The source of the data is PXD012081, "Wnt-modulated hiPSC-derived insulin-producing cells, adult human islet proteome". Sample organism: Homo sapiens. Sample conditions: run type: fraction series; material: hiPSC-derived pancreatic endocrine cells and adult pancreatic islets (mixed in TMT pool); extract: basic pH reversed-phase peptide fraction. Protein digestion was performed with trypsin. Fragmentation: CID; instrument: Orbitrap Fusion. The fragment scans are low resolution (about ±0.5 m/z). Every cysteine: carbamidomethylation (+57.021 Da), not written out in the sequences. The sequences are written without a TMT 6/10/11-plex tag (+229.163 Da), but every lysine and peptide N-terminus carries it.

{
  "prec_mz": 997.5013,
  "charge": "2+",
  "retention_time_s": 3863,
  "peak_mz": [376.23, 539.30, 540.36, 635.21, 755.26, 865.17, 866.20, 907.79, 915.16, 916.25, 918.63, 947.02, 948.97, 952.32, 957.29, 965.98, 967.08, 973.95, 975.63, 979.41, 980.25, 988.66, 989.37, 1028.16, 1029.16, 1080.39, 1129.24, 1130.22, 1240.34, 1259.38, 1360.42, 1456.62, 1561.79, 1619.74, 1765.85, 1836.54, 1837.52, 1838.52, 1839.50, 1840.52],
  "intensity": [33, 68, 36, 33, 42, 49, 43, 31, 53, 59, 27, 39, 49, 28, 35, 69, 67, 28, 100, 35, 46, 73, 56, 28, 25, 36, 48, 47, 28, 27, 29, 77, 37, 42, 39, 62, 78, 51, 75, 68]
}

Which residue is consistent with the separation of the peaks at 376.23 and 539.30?
gap=163.07; residue=tyrosine (Y); residue mass=163.06

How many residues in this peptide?
Number of residues: 13.

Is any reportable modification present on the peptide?
None to report.

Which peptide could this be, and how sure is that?
GFSNTETLCSEYK (99%)

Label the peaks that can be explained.
- y1, 376.23
- y2, 539.30
- b4, 635.21
- y4, 755.26
- b6, 865.17
- y5, 915.16
- precursor-18(2+), 988.66
- y6, 1028.16
- y7, 1129.24
- y8-18, 1240.34